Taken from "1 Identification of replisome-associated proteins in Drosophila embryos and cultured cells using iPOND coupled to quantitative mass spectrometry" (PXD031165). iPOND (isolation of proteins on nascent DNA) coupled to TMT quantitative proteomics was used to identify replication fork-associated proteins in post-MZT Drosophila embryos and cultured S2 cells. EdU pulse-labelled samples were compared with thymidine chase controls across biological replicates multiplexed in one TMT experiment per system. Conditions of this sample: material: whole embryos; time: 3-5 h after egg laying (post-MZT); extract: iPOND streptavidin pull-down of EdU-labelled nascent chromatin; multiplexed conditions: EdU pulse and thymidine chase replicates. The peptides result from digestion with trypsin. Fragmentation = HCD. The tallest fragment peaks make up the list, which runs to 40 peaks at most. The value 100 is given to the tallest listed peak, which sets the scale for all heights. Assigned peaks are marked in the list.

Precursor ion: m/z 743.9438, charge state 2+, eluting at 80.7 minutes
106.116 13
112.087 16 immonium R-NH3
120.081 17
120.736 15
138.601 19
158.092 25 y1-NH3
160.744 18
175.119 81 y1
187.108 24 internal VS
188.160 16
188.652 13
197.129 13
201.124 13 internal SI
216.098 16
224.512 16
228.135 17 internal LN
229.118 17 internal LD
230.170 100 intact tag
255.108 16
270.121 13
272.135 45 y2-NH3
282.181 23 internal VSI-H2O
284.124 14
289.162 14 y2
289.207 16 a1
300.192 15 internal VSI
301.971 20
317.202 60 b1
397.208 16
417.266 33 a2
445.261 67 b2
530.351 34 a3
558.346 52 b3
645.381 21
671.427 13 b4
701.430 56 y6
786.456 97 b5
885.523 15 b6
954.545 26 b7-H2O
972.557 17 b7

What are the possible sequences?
{"[TMT6plex]-SQILDVSILNR": "99%"}

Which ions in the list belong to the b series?
b1, b2, b3, b4, b5, b6 and b7.

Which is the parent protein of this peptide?
Nipped-B protein (Nipped-B, Q7PLI2), residues 313 to 323; the same sequence is also encoded elsewhere (other genes: 1).

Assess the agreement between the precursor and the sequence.
The error is +0.9 ppm, given a calculated m/z of 743.9432.